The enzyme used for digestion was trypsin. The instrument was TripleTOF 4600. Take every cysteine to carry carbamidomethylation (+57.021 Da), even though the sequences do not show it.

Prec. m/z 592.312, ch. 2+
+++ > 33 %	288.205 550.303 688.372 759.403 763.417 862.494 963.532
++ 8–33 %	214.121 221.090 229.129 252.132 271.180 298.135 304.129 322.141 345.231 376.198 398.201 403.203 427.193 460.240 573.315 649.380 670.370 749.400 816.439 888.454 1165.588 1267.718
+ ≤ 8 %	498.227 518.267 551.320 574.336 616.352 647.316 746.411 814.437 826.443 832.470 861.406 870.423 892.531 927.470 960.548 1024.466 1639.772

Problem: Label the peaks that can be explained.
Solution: {"214.121": "VN internal", "221.090": "b2", "271.180": "y2-NH3", "288.205": "y2", "304.129": "b3-H2O", "322.141": "b3", "403.203": "b4-H2O", "550.303": "y4", "649.380": "y5", "763.417": "y6", "862.494": "y7", "963.532": "y8"}

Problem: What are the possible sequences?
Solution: GYTVNVFDIR
ID confidence: very strong, 99%

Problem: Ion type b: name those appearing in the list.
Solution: b2 and b3.

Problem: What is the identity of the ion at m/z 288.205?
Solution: The peak at m/z 288.205 is assigned to y2, which represents the last 2 residues (IR), charge 1+.

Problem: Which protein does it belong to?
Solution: Sterol-4-alpha-carboxylate 3-dehydrogenase, decarboxylating (nsdhl.L, Q5M7D2), residues 33 to 42; number of other genes with the same peptide: 2.